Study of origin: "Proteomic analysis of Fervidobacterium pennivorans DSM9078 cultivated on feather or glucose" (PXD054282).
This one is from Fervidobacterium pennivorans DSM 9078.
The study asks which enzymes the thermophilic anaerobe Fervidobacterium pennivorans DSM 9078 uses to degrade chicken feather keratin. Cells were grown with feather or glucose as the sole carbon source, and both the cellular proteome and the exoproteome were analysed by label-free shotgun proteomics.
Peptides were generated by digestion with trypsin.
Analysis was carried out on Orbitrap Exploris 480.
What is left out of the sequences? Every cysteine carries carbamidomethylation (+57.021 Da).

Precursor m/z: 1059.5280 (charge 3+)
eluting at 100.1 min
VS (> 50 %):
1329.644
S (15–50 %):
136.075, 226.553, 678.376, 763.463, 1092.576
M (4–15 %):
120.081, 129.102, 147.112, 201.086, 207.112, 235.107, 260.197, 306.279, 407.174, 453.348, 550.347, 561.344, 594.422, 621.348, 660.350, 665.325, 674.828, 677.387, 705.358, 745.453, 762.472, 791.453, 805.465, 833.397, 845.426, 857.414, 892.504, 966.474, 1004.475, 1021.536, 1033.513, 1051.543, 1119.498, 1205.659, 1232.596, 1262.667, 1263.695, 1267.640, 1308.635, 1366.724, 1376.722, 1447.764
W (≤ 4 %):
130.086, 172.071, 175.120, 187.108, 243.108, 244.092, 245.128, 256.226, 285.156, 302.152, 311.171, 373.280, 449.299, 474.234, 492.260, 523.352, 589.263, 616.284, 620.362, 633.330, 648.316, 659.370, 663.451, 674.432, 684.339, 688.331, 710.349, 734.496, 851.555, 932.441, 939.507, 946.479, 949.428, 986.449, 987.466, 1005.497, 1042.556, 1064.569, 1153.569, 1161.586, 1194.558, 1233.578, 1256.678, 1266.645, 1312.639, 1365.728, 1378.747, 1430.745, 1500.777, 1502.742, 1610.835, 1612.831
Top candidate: YAVSNGINFIDTAEAYANGIAESMLGMILK
ID confidence: firm
Chemical formula: C141H222N34O45S2 | Calculated monoisotopic mass: 3175.5570 Da | Precursor mass error: +1.6 ppm | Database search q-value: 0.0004 | From protein: Oxidoreductase, aryl-alcohol dehydrogenase like protein (Ferpe_1012, H9UC78) | Location: 39-68
Ion assignments: Imm-F at 120.081, y1-H2O at 129.102, y1-NH3 at 130.086, Imm-Y at 136.075, y1 at 147.112, a2 at 207.112, b2 at 235.107, internal ANG at 243.108, y2 at 260.197, internal NGI at 285.156, internal MLG at 302.152, y3 at 373.280, y5 at 561.344, y6 at 674.432, b7-NH3 at 688.331, b7 at 705.358, y7 at 805.465, y8 at 892.504, b9-NH3 at 949.428, b9 at 966.474, y9 at 1021.536, y10 at 1092.576, b11 at 1194.558, y11 at 1205.659, y12 at 1262.667, y25-H2O²⁺ at 1312.639, y13 at 1376.722, y14-NH3 at 1430.745, y14 at 1447.764, y15 at 1610.835